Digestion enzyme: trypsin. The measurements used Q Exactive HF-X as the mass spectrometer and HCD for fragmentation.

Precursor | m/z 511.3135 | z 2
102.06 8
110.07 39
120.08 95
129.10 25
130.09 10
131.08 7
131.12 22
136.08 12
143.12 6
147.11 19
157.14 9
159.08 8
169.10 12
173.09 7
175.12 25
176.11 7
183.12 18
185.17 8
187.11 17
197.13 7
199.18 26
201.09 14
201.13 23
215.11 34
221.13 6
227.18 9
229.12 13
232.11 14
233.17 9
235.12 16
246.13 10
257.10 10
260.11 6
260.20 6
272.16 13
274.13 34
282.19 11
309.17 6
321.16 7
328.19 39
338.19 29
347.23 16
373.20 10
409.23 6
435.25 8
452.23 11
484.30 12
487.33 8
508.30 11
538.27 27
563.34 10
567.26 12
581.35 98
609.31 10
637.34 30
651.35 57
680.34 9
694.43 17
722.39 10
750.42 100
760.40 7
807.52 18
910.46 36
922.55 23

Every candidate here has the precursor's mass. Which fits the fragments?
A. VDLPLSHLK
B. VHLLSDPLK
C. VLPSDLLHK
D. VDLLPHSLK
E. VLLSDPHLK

D
b and y ions matched to peaks: 8 for A, 3 for B, 2 for C, 10 for D and 3 for E.

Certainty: high, 99%
Fragment assignments: H immonium at 110.07, y1-H2O+ at 129.10, y1-NH3+ at 130.09, y1+ at 147.11, a2+ at 187.11, b2+ at 215.11, y2+ at 260.20, b3+ at 328.19, y3+ at 347.23, y4+ at 484.30, y5-H2O+ at 563.34, y5+ at 581.35, y6+ at 694.43, y7+ at 807.52, y8+ at 922.55
Looks chimeric with: IC[+57.0215]VLAEYR, 2+, precursor 512.28. Ions: y1+ at 175.12, b2+ at 274.13, y2+ at 338.19, b3+ at 373.20, y4+ at 538.27, y5+ at 651.35, y6+ at 750.42, y7+ at 910.46